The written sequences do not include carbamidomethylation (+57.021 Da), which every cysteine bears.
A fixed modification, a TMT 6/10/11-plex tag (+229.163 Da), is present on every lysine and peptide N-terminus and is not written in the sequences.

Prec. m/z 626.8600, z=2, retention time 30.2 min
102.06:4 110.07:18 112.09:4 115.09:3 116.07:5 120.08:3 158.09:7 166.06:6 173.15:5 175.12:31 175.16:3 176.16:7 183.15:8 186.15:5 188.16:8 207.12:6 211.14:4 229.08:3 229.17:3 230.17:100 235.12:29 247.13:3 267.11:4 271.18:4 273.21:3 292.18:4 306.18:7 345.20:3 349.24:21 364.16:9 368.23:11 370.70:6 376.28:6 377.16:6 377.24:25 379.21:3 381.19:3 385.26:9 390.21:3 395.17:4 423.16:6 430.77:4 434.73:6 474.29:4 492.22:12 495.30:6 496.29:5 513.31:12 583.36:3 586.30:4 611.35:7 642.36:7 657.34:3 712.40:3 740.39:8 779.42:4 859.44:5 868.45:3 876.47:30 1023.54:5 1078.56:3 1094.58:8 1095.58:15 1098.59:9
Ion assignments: y1 175.12 | y3 385.26 | y4 513.31 | y5 642.36 | y6 779.42 | y6^2 390.21 | y7 876.47 | b1 377.24 | b2 474.29 | b3 611.35 | b4 740.39 | b4^2 370.70 | b5 868.45 | b5^2 434.73 | y1-NH3 158.09 | y2-NH3 271.18 | y3-NH3 368.23 | y4-H2O 495.30 | y4-NH3 496.29 | y7-NH3 859.44 | a1 349.24 | a3 583.36 | a4 712.40 | PL-CO internal 183.15 | PH-CO internal 207.12 | PL internal 211.14 | PH internal 235.12 | HE internal 267.11 | PHE internal 364.16 | HEQ-H2O internal 377.16 | HEQ internal 395.17 | PHEQ internal 492.22 | E immonium 102.06 | H immonium 110.07 | R-NH3 immonium 112.09 | F immonium 120.08 | tag ion 230.17
Putative peptide: FPHEQPLR 0.90
Mass error: +10.2 ppm; Source protein: Large ribosomal subunit protein mL38 (Mrpl38, Q8K2M0); Location: 357-364; Taxon: Mus musculus; Measured neutral mass: 1251.705 Da; Stretches of unproven order: P6-L7

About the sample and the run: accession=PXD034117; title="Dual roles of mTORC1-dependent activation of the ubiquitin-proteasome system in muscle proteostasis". Species: Mus musculus. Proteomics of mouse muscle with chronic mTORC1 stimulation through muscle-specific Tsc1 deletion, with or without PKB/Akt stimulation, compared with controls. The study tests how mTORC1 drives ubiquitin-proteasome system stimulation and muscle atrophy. Conditions of this sample: material: skeletal muscle. Digestion was done with trypsin. Instrument of acquisition: Q Exactive HF.